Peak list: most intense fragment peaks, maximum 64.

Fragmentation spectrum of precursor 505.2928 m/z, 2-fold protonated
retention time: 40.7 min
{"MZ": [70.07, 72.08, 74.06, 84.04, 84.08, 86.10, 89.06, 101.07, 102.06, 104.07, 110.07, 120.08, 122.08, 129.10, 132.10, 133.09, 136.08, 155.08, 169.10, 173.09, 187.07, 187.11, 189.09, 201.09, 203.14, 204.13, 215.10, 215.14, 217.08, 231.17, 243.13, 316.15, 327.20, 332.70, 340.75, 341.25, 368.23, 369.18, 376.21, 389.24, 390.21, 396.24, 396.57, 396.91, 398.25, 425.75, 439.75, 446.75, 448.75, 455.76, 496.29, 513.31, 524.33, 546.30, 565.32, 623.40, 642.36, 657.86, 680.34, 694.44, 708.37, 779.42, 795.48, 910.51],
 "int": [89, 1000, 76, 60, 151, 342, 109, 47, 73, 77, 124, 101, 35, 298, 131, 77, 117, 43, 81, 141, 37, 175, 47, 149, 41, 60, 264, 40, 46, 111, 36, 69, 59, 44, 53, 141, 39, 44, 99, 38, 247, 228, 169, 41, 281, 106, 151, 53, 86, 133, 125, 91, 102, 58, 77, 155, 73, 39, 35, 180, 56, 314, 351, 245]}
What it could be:
#1 VDTAVRHVL | high
Chemical formula: C44H76N14O13
Theoretical neutral mass: 1008.5716 Da
Precursor mass error: -0.6 ppm
Matched intensity: 63%
Bond coverage: 8 of 8
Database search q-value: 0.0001
Protein match: Small ribosomal subunit protein uS3 (RPS3, P23396)
Order not fixed by the main ion series: none
Peak assignments:
72.08	Imm-V
74.06	Imm-T
86.10	Imm-L/I
110.07	Imm-H
132.10	y1
155.08	internal TA-H2O
173.09	internal TA
187.11	a2
189.09	internal DT-CO
215.10	b2
217.08	internal DT
231.17	y2
316.15	b3
368.23	y3
369.18	b4-H2O
389.24	y7-H2O++
390.21	b7++
398.25	y7++
439.75	b8++
446.75	y8-H2O++
455.76	y8++
496.29	prec-H2O++
524.33	y4
623.40	y5
642.36	b6
694.44	y6
779.42	b7
795.48	y7
910.51	y8

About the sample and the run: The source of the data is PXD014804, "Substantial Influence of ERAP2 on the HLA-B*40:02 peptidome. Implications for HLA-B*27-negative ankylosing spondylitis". The sample was obtained from Homo sapiens. Experimental condition: strain: HMy2.C1R transfected with HLA-B*40:02; material: B lymphoblastoid cells; extract: HLA class I-bound peptides (W6/32 immunoaffinity, acid elution). Digestion enzyme: none used. The fragmentation method was HCD, and the measurements were made on Q Exactive.